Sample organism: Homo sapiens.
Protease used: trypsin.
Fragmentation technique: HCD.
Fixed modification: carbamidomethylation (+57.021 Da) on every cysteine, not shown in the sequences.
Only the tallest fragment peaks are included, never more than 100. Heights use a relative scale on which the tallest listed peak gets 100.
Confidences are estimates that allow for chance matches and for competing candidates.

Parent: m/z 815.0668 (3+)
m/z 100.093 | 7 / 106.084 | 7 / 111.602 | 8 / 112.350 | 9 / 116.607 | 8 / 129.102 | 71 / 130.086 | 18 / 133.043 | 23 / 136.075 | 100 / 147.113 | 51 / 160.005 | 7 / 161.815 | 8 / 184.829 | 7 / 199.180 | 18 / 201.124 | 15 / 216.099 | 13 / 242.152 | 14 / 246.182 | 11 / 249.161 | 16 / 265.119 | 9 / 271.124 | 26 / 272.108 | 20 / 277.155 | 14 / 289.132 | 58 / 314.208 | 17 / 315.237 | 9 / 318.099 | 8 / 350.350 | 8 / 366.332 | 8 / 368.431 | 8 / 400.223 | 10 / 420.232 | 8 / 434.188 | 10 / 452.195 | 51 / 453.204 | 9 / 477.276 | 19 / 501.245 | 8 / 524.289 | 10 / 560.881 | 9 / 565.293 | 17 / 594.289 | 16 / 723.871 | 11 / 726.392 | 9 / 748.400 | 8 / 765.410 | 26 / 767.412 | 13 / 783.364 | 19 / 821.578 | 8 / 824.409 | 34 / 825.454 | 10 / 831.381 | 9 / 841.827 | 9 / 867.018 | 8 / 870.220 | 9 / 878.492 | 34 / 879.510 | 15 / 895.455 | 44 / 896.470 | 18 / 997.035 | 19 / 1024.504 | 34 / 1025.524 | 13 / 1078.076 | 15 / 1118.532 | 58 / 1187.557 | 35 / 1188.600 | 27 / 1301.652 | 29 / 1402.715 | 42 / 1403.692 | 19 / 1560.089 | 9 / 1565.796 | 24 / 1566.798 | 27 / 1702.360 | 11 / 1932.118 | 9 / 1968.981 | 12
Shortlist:
1. CKYISLIYTNYEAGKDDYVK | 99%
Modifications: only the fixed ones
Formula: C111H167N25O35S
Calculated mass: 2442.1777 Da
Bonds covered: 10 of 19
From protein: Glutathione S-transferase P (GSTP1, P09211)
Protein positions: 102-121
Order not shown by the fragments: C1-K2, I4-L6, Y8-N10, G14-Y18
Peak labels: 129.102 y1-H2O+ | 130.086 y1-NH3+ | 133.043 a1+ | 136.075 immonium Y | 147.113 y1+ | 201.124 int(IS) | 216.099 int(TN) | 246.182 y2+ | 249.161 int(YI-CO) | 265.119 int(YT) | 271.124 b2-H2O+ | 272.108 b2-NH3+ | 277.155 int(YI) | 289.132 b2+ | 314.208 int(ISL) | 434.188 b3-H2O+ | 452.195 b3+ | 594.289 y10++ | 765.410 b6+ | 783.364 y13++ | 824.409 y7+ | 831.381 y14-NH3++ | 878.492 b7+ | 895.455 y8+ | 1024.504 y9+ | 1187.557 y10+